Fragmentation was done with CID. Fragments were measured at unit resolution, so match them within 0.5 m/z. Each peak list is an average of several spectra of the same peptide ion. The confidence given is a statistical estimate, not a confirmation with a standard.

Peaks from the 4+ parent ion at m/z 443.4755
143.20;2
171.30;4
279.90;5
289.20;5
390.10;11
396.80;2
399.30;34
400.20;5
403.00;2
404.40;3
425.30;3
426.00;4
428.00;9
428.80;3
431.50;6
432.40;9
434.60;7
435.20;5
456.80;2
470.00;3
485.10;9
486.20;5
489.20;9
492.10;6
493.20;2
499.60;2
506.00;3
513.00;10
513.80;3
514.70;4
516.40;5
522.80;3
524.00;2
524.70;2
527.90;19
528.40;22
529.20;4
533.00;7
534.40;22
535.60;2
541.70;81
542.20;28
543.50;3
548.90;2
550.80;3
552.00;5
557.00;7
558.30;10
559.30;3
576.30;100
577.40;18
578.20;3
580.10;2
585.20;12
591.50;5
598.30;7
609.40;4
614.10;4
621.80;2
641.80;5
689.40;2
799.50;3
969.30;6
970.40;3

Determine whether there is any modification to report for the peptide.
Yes, the peptide carries oxidation on M4.

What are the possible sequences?
AVVM(+15.99)DHDANIISVSQR
ID confidence: confident

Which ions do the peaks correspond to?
[(390.10, "y3"), (489.20, "y4"), (576.30, "y5"), (689.40, "y6"), (534.40, "y14^3+"), (428.00, "b8^2+"), (969.30, "b9"), (485.10, "b9^2+"), (541.70, "b10^2+"), (598.30, "b11^2+"), (641.80, "b12^2+"), (558.30, "y5-H2O"), (528.40, "y14-H2O^3+"), (399.30, "b4-H2O or b11^3+"), (577.40, "y5 isotope"), (970.40, "b9 isotope")]

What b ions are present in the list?
b8, b9, b10, b11 and b12.